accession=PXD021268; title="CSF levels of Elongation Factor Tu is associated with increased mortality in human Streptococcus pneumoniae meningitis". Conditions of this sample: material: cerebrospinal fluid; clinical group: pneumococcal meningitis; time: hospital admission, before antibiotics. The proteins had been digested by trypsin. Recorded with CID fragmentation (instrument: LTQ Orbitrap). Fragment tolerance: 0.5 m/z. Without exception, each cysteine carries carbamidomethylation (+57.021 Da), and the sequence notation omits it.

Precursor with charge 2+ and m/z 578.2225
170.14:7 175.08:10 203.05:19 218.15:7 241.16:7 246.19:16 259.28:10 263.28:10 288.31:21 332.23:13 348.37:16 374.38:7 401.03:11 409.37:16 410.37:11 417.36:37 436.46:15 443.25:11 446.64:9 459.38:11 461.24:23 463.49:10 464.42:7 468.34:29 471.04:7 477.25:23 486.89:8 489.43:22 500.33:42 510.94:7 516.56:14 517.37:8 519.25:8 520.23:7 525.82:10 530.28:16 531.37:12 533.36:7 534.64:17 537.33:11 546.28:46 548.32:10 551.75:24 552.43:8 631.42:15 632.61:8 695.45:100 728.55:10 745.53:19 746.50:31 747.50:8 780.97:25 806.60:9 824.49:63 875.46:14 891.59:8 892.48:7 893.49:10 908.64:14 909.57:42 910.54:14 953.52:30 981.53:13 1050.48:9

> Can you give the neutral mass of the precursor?
1154.430 Da [(m/z − 1.00728) × 2].

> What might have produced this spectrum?
#1 SDEEM[+15.9949]MELR	0.90
#2 SDEEMM[+15.9949]ELR	0.05
Localization is not certain.

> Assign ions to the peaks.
{"y5": 695.45, "y6": 824.49, "y3": 417.36, "y7": 953.52, "b4": 461.24, "y2": 288.31, "b2": 203.05, "y5(2+)": 348.37, "b3": 332.23, "b8": 981.53, "b4-18": 443.25, "a2 or y1": 175.08, "y4": 548.32, "y8-18": 1050.48}

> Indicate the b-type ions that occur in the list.
b2, b3, b4 and b8.

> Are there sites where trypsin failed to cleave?
There are none.